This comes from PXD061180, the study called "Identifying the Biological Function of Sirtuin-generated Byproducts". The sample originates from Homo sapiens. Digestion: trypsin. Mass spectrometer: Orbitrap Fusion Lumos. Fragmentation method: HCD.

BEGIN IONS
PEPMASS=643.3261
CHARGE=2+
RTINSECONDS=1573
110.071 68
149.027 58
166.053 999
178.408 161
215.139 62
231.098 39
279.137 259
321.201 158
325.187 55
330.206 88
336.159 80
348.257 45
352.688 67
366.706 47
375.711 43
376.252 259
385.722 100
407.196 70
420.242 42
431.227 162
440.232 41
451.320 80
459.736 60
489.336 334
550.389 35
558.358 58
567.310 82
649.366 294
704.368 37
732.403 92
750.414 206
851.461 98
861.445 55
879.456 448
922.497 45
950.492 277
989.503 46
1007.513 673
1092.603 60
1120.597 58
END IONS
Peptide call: (tmtpro)-AIC(cam)TEAGLM(ox) [confident]
PTMs: a TMTpro tag on the N-terminus, carbamidomethylation on C3 and oxidation on M9
Mass error: -0.2 ppm
Share of listed intensity explained: 76%
Cleavages seen: 8 of 8
Source protein: 26S proteasome regulatory subunit 4 (PSMC1, P62191)
Location: 397-405
Organism: Homo sapiens
Termini: one end was not made by the enzyme
Marked peaks:
166.053: y1
215.139: y2-CH4SO
231.098: int(TE)
279.137: y2
336.159: y3
348.257: a1
376.252: b1
407.196: y4
489.336: b2
649.366: b3
732.403: b4-H2O
750.414: b4
851.461: a5
861.445: b5-H2O
879.456: b5
922.497: a6
950.492: b6
989.503: b7-H2O
1007.513: b7
1092.603: a8
1120.597: b8